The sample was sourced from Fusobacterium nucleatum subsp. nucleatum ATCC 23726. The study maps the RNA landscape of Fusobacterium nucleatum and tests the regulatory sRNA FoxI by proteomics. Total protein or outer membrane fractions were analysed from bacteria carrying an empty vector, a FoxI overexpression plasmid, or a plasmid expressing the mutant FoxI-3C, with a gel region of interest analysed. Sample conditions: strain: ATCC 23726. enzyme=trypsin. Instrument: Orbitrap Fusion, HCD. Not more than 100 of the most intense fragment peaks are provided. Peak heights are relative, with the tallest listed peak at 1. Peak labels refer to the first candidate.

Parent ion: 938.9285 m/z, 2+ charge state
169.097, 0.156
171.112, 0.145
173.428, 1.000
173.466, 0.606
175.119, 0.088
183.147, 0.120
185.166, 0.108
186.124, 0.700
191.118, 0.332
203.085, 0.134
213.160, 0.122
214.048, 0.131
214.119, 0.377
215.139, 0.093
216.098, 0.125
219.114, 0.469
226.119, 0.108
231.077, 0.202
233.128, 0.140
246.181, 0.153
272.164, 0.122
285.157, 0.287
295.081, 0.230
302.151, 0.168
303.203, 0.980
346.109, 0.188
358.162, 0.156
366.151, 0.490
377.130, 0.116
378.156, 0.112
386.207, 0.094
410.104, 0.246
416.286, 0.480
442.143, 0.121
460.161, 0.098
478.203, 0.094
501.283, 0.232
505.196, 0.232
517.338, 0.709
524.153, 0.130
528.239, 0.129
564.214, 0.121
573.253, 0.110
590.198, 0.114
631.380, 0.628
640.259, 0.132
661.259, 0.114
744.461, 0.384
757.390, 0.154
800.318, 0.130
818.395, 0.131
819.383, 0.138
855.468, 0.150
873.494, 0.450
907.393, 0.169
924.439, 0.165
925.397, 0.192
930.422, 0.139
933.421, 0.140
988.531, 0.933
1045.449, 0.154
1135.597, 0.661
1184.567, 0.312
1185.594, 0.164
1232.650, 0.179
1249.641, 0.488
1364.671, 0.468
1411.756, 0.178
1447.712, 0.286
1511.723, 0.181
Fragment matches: 171.112 = int(LG), 191.118 = a2, 215.139 = int(TL), 216.098 = int(NT), 219.114 = b2, 246.181 = y2, 295.081 = int(M[Oxidation]M[Oxidation]), 302.151 = b3-CH4SO, 303.203 = y3, 358.162 = int(DEL), 366.151 = b3, 410.104 = int(M[Oxidation]M[Oxidation]D), 416.286 = y4, 442.143 = int(FM[Oxidation]M[Oxidation]), 517.338 = y5, 564.214 = b5-CH4SO, 631.380 = y6, 744.461 = y7, 873.494 = y8, 930.422 = precursor-NH3++, 988.531 = y9, 1135.597 = y10, 1249.641 = y11, 1364.671 = y12, 1447.712 = y13-CH4SO, 1511.723 = y13
Best match: AFM[Oxidation]M[Oxidation]DNFDELNTLGVK - 99%
Monoisotopic mass: 1875.8383 Da
Precursor mass error: +2.2 ppm
Bond coverage: 13 of 15
Observed mass: 1875.842 Da